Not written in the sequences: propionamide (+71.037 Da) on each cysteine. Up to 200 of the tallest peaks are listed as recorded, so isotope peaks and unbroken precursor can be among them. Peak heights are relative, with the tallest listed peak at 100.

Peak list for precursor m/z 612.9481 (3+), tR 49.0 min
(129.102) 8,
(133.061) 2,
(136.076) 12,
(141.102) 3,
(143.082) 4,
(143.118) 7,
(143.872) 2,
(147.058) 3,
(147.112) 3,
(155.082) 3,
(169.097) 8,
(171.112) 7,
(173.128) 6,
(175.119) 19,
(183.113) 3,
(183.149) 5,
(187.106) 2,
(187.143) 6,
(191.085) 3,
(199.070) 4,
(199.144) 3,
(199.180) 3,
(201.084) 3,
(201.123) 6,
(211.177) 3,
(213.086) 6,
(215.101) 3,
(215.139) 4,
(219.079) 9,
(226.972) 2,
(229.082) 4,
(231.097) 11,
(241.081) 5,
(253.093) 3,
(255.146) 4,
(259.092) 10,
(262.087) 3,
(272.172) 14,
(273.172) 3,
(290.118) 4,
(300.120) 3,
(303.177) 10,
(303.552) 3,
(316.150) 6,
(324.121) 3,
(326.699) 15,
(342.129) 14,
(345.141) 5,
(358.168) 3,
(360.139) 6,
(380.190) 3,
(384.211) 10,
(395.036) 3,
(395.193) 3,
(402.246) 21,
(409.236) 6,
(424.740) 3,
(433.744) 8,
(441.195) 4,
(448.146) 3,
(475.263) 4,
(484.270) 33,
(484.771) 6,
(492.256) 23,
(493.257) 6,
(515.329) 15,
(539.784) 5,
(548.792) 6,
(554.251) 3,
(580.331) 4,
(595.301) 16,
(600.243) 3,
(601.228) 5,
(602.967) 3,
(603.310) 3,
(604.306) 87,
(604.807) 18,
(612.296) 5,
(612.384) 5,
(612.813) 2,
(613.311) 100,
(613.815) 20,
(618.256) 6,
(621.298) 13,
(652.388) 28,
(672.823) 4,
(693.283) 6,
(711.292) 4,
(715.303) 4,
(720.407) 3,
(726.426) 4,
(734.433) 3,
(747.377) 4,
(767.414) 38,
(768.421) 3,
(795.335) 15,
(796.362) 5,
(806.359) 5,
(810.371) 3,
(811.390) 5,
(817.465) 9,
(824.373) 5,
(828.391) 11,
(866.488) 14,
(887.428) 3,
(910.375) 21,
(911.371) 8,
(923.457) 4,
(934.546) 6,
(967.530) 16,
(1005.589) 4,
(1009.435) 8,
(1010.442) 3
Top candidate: GIGM[Oxidation]NEPLVDCEGYPR
Confidence: 99%
PTMs: oxidation on M4
Calculated mass: 1835.8182 Da
Cleavages seen: 10 of 15
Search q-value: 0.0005
Protein: 26S proteasome non-ATPase regulatory subunit 9 (PSMD9, Q3SZ19)
Protein positions: 49-64
Organism: Bos taurus
Neutral mass: 1835.822 Da
Stretches of unproven order: G1-I2, G3-E6, G13-Y14
Interpreted peaks: 136.076 [immonium Y], 143.118 [a2], 171.112 [b2], 175.119 [y1], 255.146 [y2-NH3], 272.172 [y2], 448.146 [int GM[Oxidation]NE], 492.256 [y4], 493.257 [y4 isotope], 600.243 [b6-H2O], 601.228 [b6-NH3], 618.256 [b6], 621.298 [y5], 715.303 [b7], 795.335 [y6], 810.371 [b8-H2O], 828.391 [b8], 910.375 [y7], 911.371 [y7 isotope], 1009.435 [y8], 1010.442 [y8 isotope]

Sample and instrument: Organism of origin: Bos taurus. Sample conditions: strain: German Holstein; material: kidney cortex and medulla; medium: total mixed ration, 15% crude protein. Digestion enzyme: trypsin. Measured on Q Exactive HF.